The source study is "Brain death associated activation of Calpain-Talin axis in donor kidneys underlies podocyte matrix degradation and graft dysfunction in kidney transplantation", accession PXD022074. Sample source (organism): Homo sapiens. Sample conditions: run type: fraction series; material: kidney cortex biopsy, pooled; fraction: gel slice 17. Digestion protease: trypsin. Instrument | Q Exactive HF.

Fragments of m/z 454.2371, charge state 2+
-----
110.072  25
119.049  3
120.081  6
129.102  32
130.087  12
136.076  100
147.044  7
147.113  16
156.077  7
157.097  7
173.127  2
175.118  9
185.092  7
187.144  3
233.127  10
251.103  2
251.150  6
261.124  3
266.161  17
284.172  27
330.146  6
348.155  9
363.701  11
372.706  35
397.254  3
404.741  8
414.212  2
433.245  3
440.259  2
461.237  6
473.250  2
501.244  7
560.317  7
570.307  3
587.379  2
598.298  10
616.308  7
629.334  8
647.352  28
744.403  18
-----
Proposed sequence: YPSYIHK
Confidence: 99%
Mods: none
Theoretical neutral mass: 906.4600 Da
Error: -0.3 ppm
Matched intensity: 85%
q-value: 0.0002
From protein: Serine hydrolase BPHL (BPHL, Q86WA6)
Residues: 152-158
Precursor neutral mass: 906.460 Da
Marked peaks: 110.072: Imm-H, 129.102: y1-18, 130.087: y1-17, 136.076: Imm-Y, 147.113: y1, 157.097: internal-PS-28, 185.092: internal-PS, 233.127: a2, 251.103: internal-SY, 251.150: internal-IH, 261.124: b2, 266.161: y2-18, 284.172: y2, 330.146: b3-18, 348.155: b3, 363.701: y6-18^2, 372.706: y6^2, 397.254: y3, 414.212: internal-YIH, 461.237: internal-PSYI, 501.244: internal-SYIH, 560.317: y4, 598.298: internal-PSYIH, 647.352: y5, 744.403: y6